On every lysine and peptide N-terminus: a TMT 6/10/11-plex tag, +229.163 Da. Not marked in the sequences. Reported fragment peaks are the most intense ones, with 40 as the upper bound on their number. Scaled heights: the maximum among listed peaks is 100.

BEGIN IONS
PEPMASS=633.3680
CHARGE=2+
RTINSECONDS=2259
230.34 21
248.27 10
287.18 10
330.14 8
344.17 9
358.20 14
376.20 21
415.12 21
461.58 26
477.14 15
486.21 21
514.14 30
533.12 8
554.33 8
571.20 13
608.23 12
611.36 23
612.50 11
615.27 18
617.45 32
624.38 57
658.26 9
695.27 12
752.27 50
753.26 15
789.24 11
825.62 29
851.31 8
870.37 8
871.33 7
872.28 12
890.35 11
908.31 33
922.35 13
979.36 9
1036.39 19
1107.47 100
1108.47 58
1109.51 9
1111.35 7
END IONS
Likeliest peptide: GAGVGSMTK
Assignment confidence: 99%
Modified residues: only the fixed ones | Calculated monoisotopic mass: 1264.7215 Da | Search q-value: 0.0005 | Protein match: Small ribosomal subunit protein eS19 (RPS19, P39019) | Protein positions: 69-77 | Precursor neutral mass: 1264.721 Da | Cleavage: one end was not made by the enzyme
Assigned peaks:
y1: 376.20
y2: 477.14
y3: 608.23
y4: 695.27
y5: 752.27
y6: 851.31
y7: 908.31
y8: 979.36
b1: 287.18
b2: 358.20
b3: 415.12
b4: 514.14
b5: 571.20
b6: 658.26
b7: 789.24
b8: 890.35
b5-NH3: 554.33
b8-H2O: 872.28
a2: 330.14
a4: 486.21
parent-H2O^2: 624.38
y5 isotope: 753.26

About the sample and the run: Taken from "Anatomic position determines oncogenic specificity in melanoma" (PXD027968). Source organism: Homo sapiens. The sample: strain: WM3918; material: melanoma cells; genotype: CRKL overexpression; extract: anti-V5 immunoprecipitation; multiplexed groups: V5-tagged CRKL bait (6 replicates) and untagged CRKL control (5 replicates). The digesting enzyme was trypsin. The instrument in this experiment was Orbitrap Fusion Lumos; ions were fragmented by CID. MS2 resolution: low (0.5 m/z tolerance).